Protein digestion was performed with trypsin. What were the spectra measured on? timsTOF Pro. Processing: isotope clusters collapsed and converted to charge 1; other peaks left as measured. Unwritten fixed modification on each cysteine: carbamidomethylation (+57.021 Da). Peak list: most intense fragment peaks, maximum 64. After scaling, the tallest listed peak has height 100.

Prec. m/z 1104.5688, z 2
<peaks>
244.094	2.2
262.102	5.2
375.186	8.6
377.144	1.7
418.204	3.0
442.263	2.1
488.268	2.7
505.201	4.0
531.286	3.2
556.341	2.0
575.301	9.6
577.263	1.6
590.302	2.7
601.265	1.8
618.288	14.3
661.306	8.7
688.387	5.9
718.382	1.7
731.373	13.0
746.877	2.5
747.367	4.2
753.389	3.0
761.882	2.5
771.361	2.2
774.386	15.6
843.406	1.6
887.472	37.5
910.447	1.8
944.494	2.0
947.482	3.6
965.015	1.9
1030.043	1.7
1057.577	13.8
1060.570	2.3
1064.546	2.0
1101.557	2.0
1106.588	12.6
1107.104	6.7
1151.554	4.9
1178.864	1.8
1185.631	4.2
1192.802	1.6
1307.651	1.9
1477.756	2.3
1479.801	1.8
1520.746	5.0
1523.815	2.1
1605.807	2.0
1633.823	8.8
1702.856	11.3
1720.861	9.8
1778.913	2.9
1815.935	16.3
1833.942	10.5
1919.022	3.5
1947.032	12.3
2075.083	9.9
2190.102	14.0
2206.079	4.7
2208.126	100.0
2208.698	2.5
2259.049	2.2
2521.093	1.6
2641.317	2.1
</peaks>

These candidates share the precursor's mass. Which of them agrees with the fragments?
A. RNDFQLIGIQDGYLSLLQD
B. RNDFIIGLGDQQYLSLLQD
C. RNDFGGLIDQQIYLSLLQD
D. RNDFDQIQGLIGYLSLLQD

Answer: A
Ion types: b and y; matched: 18 for A, 12 for B, 11 for C and 11 for D.

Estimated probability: 99%
Matched peaks: y2-18 (244.094), y2 (262.102), y3 (375.186), int(NDF) (377.144), int(SLLQ) (442.263), y4 (488.268), int(NDFQ) (505.201), y5 (575.301), b5 (661.306), y6 (688.387), b6 (774.386), b7 (887.472), b8 (944.494), b17-18^2 (965.015), b9 (1057.577), y10 (1151.554), b10 (1185.631), b13 (1520.746), b14 (1633.823), b15-18 (1702.856), b15 (1720.861), b16-18 (1815.935), b16 (1833.942), a17 (1919.022), b17 (1947.032), b18 (2075.083), p (2208.126)